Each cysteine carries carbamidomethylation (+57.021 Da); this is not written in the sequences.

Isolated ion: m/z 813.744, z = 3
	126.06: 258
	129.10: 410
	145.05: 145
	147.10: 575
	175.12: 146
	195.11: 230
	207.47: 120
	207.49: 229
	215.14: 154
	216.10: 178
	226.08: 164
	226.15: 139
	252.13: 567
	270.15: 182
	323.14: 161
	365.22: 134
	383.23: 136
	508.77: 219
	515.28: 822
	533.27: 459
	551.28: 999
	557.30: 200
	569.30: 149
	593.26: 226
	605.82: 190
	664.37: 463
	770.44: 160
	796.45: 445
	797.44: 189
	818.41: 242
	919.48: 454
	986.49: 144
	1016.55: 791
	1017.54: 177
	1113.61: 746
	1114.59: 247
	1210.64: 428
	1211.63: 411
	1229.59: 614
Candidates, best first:
* KPPPPDADPANEPPPPGPMPPAPR, probability 0.90
Mods: none; Formula: C110H167N29O32S; Theoretical neutral mass: 2438.2053 Da; Backbone bonds with an ion: 8 of 23; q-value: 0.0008; Protein match: OTU domain-containing protein 5 (OTUD5, Q96G74); Location: 8-31; Species: Homo sapiens
Fragment assignments: 175.12 y1 | 226.15 b2 | 252.13 internal-PPG | 508.77 y10++ | 557.30 y11++ | 593.26 internal-PPPDAD | 605.82 y12++ | 818.41 b8 | 919.48 y9 | 986.49 b10 | 1016.55 y10 | 1210.64 y12 | 1229.59 b12

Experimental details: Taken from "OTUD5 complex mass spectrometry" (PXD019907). Organism: Homo sapiens. Sample details: strain: Hep3B; material: nuclear extract; genotype: stable Flag-OTUD5 overexpression; treatment: bait: Flag-OTUD5; medium: DMEM with 10% FBS; extract: anti-Flag M2 immunoprecipitation. Protease used: trypsin. Instrument used: Q Exactive HF. Fragmentation used: HCD.